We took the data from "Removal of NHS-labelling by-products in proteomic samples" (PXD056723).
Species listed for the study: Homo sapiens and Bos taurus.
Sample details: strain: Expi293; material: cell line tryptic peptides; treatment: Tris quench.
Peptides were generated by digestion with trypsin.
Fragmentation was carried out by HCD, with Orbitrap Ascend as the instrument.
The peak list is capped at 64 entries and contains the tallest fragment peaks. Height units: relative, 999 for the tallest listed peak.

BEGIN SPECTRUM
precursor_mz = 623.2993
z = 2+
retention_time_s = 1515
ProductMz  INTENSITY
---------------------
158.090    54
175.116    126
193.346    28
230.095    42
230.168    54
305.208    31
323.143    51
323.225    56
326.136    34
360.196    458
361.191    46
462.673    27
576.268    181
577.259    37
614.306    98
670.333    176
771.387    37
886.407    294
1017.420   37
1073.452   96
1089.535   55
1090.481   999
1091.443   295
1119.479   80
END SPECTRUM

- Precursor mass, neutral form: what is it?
  Take the m/z, subtract 1.00728, multiply what remains by 2, and you get 1244.584 Da.

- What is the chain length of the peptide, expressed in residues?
  Residue count: 8.

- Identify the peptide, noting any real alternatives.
    [+304.2071]-SYDTDQGR (confidence 98%)

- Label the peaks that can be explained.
  158.090	y1-NH3
175.116	y1
360.196	y3
576.268	y5
614.306	parent-H2O^2
670.333	b3
771.387	b4
886.407	b5